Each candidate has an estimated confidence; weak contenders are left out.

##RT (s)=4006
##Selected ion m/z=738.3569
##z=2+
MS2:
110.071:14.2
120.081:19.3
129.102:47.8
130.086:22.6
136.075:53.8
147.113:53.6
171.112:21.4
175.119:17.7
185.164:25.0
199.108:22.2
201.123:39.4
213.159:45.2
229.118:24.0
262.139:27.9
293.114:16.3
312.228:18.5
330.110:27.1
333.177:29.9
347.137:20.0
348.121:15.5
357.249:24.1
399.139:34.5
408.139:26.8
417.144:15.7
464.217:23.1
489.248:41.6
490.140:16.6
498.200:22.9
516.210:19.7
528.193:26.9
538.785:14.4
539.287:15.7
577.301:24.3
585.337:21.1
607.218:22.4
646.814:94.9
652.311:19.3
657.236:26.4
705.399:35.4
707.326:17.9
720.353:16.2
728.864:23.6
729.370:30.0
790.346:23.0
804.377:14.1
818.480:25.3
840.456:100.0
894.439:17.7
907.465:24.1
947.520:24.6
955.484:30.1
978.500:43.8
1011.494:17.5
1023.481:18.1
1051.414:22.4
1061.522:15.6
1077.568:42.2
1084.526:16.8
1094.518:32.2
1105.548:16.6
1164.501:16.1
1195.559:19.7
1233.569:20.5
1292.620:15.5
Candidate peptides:
  DIYEDPSAPIEAR | 0.99
Formula: C64H98N16O24 | Theoretical neutral mass: 1474.6940 Da | Bond coverage: 6 of 12 | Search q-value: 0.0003
Fragment annotation: 175.119 (y1 +R), 585.337 (y5), 840.456 (y8 +PSA), 955.484 (y9 +D), 1084.526 (y10 +E), 229.118 (b2 +DI), 201.123 (a2), 136.075 (Imm-Y)
Probably co-isolated: LAPTAEELYPNMK (2+, m/z 738.87): 147.113 (y1), 489.248 (y4), 652.311 (y5), 894.439 (y7), 1023.481 (y8), 1094.518 (y9), 1195.559 (y10), 1292.620 (y11)

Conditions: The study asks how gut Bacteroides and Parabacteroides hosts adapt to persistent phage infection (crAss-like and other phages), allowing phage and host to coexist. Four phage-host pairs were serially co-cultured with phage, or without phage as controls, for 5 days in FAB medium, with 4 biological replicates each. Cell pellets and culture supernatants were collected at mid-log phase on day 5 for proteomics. Proteolytic enzyme: trypsin. Instrument: Orbitrap Exploris 480 (fragmentation by HCD).